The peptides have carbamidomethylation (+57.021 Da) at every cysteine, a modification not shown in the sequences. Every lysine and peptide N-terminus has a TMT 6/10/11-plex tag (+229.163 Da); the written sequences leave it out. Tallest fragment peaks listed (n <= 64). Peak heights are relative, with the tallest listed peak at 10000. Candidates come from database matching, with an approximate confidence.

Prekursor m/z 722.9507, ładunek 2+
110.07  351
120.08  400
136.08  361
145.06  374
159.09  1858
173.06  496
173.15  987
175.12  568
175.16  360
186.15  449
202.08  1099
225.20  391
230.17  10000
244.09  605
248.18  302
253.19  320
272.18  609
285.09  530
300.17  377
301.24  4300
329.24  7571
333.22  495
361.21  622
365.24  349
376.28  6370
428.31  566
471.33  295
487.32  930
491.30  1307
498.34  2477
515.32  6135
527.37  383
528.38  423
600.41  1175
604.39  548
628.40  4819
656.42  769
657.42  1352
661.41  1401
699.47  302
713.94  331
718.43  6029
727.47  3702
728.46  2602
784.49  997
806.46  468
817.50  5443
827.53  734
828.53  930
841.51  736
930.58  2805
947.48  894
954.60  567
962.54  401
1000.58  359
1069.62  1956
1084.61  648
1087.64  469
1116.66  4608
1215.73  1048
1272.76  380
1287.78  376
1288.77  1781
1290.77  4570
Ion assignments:
imm(W)	159.09
intact tag	230.17
int(WI-CO)	272.18
int(WI)	300.17
a1	301.24
b1	329.24
y1	376.28
a2	487.32
y2	491.30
b2	515.32
a3	600.41
y3	604.39
b3	628.40
y4	661.41
a4	699.47
parent-H2O 2+	713.94
y5	718.43
b4	727.47
b5	784.49
y6	817.50
b6	841.51
y7	930.58
b7	954.60
b8	1069.62
y8	1116.66
Match: VWIVGGLDK
Est. probability: 0.99
Matched intensity: 71%
Bond coverage: 8 of 8
Measured neutral mass: 1443.887 Da
Order taken from the database: none

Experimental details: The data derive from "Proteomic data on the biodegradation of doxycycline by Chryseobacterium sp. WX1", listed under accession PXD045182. Sample organism: Chryseobacterium sp. P567. Experimental condition: strain: WX1; material: cells; time: 24 h; medium: doxycycline degradation medium. The proteins had been digested by trypsin. Precursors were fragmented using HCD; instrument: Orbitrap Exploris 480.